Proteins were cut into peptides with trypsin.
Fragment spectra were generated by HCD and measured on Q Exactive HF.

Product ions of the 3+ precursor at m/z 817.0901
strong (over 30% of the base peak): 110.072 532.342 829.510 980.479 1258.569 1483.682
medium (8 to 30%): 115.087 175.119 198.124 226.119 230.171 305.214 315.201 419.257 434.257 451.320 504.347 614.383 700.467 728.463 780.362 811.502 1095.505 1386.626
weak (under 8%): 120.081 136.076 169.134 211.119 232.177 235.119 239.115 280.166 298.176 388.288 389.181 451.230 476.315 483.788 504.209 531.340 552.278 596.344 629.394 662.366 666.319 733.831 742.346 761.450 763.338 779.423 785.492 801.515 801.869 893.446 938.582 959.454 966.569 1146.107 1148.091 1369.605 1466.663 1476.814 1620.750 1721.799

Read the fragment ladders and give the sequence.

Precursor at m/z 817.0901 and 3+, hence neutral mass 2448.248 Da.

With water plus a proton (19.018) as the starting point, the y ladder from the C-terminus reads:
y1 175.119: +156.101 = R
y3 451.230: +276.111 = maybe E + F; order not shown
y4 552.278: +101.048 = T
y5 666.319: +114.041 = N
y6 780.362: +114.043 = N
y7 893.446: +113.084 = L/I
y8 980.479: +87.033 = S
y9 1095.505: +115.026 = D
y10 1258.569: +163.064 = Y
y11 1386.626: +128.057 = Q
y12 1483.682: +97.056 = P
y13 1620.750: +137.068 = H
y14 1721.799: +101.049 = T
MH+ exceeds the last y ion by 727.46, corresponding to an unread stretch

Here is the b series, read from the N-terminus and starting from a proton (1.007):
b1 419.257: +418.250 = N with the terminal +304.21
b2 532.342: +113.085 = L/I
b3 629.394: +97.052 = P
b4 728.463: +99.069 = V
b5 829.510: +101.047 = T
b6 966.569: +137.059 = H

What the steps support is (tmtpro)-NLPVTHPQYDSLNNT(276.111 Da)R; they leave the rest open. Any L could be I.

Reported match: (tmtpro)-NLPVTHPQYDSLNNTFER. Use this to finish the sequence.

276.111: FE, 276.111 by calculation
Calculated mass 2448.236 Da; observed 2448.248 Da.

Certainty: 0.99
Annotated peaks: imm(H) = 110.07; imm(F) = 120.08; imm(Y) = 136.08; y_1+ = 175.12; int. TH-CO = 211.12; y_3++ = 226.12; int. HP = 235.12; int. TH = 239.12; int. PVT-H2O = 280.17; int. PVT = 298.18; cleaved tag = 305.21; int. PQY = 389.18; b_1+ = 419.26; y_3+ = 451.23; b_6++ = 483.79; int. PQYD = 504.21; a_2+ = 504.35; b_2+ = 532.34; y_4+ = 552.28; b_8++ = 596.34; b_3+ = 629.39; y_5+ = 666.32; a_4+ = 700.47; b_4+ = 728.46; y_12-NH3++ = 733.83; y_12++ = 742.35; y_6-NH3+ = 763.34; y_6+ = 780.36; a_5+ = 801.52; y_13-H2O++ = 801.87; b_5-H2O+ = 811.50; b_5+ = 829.51; y_7+ = 893.45; y_16++ = 959.45; b_6+ = 966.57; y_8+ = 980.48; y_9+ = 1095.51; y_10+ = 1258.57; y_11-NH3+ = 1369.61; y_11+ = 1386.63; y_12-NH3+ = 1466.66; y_12+ = 1483.68; y_13+ = 1620.75; y_14+ = 1721.80